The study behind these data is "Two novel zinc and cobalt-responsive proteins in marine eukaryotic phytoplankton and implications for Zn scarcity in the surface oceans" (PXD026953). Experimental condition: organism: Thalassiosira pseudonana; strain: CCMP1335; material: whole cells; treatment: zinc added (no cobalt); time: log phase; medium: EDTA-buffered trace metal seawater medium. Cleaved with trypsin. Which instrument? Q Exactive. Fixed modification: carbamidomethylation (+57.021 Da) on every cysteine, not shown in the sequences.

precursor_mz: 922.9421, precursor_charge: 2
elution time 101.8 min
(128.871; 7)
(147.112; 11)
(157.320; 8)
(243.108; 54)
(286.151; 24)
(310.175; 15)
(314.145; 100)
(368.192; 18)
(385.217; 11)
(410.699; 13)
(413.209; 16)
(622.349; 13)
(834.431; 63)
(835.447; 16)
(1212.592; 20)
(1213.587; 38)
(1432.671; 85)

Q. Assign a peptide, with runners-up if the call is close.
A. GANAVGYTNYPDNVVYK
Assignment confidence: 99%

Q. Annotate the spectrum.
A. 147.112 (y1+); 243.108 (b3+); 286.151 (a4+); 310.175 (y2+); 314.145 (b4+); 385.217 (a5+); 413.209 (b5+); 622.349 (y5+); 834.431 (y7+); 1212.592 (y10+); 1432.671 (y12+)

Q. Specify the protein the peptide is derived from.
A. Pyruvate carboxylase (THAPSDRAFT_269908, B8CE42, Thalassiosira pseudonana), residues 622 to 638 (shared; other genes: 1).

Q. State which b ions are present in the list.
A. b3, b4 and b5.